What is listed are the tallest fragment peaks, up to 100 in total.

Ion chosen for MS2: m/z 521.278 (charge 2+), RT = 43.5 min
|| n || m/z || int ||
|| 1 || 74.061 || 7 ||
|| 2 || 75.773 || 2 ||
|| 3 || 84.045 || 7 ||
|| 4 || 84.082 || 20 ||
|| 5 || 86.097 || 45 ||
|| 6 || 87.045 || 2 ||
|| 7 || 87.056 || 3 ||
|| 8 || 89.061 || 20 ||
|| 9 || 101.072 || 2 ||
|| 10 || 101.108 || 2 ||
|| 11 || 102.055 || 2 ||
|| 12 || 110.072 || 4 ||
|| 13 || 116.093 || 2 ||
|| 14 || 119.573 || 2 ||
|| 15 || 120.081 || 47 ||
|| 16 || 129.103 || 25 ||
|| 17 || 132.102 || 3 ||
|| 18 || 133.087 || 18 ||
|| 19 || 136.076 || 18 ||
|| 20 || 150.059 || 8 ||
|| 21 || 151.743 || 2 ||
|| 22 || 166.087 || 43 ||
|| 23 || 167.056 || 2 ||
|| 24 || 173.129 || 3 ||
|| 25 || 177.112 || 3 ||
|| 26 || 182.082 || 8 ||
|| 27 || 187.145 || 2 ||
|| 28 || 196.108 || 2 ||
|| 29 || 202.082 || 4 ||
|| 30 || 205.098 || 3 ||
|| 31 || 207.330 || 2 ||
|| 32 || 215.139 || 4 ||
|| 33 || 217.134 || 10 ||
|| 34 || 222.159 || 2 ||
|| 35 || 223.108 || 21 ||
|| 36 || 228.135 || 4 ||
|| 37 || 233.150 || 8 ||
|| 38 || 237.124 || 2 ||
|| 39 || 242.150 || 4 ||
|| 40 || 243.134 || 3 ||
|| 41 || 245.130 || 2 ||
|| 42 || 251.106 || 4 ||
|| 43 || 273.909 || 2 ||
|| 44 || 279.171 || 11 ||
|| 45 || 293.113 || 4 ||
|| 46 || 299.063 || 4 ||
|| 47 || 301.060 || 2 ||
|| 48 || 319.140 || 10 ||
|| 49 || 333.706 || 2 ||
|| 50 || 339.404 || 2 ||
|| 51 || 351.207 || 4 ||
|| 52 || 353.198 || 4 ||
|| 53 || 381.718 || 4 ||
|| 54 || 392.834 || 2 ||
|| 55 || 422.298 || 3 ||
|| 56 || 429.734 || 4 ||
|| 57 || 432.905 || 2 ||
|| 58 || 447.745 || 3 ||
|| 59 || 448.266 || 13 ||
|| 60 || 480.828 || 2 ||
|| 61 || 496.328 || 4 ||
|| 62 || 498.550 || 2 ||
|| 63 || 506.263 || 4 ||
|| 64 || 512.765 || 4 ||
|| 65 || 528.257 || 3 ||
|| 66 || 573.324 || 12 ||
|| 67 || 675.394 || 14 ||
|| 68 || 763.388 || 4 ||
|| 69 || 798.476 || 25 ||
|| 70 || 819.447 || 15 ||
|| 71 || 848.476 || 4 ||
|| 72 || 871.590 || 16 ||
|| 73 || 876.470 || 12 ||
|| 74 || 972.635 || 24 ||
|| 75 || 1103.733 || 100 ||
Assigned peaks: 166.087 = y1 +F; 223.108 = y2 +G; 448.266 = b3 +KRY; 675.394 = b5 +LN; 381.718 = b6^2 +S; 819.447 = b7 +G; 876.470 = b8 +G; 205.098 = y2-H2O; 429.734 = b8-H2O^2; 101.108 = a1; 848.476 = a8; 512.765 = prec-NH3^2; 202.082 = SGG internal; 84.082 = imm(K-NH3); 86.097 = imm(L/I); 87.056 = imm(N); 120.081 = imm(F); 136.076 = imm(Y)
ID: KRYLNSGGF
Est. probability: 99%
Mods: none; Calculated mass: 1040.5403 Da; Bond coverage: 5 of 8; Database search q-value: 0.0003; Protein: Procollagen-lysine,2-oxoglutarate 5-dioxygenase 2 (PLOD2, O00469); Position in protein: 161-169; Observed mass: 1040.541 Da; Stretches of unproven order: K1-Y3, L4-N5

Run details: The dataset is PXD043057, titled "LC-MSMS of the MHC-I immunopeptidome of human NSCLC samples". Material from Homo sapiens was analysed. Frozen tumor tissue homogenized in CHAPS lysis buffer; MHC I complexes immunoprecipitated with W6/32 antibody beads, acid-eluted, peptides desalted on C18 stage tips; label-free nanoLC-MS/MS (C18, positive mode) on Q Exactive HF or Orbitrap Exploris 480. Sample conditions: material: lung tumor tissue; clinical group: non-small cell lung carcinoma; extract: MHC class I immunoprecipitation (W6/32), eluted peptides. Measurement was carried out with no protease digestion.